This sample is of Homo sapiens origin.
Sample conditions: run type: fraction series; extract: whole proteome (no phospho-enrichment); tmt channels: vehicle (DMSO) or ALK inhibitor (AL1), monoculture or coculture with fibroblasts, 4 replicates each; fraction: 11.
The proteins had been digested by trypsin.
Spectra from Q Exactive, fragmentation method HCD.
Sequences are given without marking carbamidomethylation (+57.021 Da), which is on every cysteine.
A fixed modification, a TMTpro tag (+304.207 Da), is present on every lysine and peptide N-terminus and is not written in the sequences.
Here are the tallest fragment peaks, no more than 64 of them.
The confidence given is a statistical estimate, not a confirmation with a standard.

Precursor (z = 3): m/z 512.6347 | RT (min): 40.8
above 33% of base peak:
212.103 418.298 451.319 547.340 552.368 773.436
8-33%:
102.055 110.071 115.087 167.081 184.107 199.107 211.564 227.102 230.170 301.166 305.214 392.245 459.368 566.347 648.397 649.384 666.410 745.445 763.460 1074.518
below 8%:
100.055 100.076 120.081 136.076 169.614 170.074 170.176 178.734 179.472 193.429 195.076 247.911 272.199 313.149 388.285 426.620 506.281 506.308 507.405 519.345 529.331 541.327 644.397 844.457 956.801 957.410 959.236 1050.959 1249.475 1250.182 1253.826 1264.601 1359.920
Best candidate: LEPEPNTK
Posterior probability: 0.99
Calculated mass: 1534.8852 Da; Share of listed intensity explained: 64%; Backbone bonds with an ion: 7 of 7; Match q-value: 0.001; Source protein: Syntaxin-18 (STX18, Q9P2W9); Location: 169-176; Organism: Homo sapiens; Precursor neutral mass: 1534.882 Da; Residues whose order the peaks leave open: none
Ion assignments:
  547.340 b2
  773.436 b4
  212.103 PN internal
  451.319 y1
  552.368 y2
  418.298 b1
  666.410 y3
  305.214 tag ion
  102.055 immonium E
  227.102 EP internal
  763.460 y4
  649.384 y3-17
  199.107 EP-28 internal
  184.107 PN-28 internal
  745.445 y4-18
  648.397 y3-18
  313.149 PNT internal
  519.345 a2
  529.331 b2-18
  644.397 b3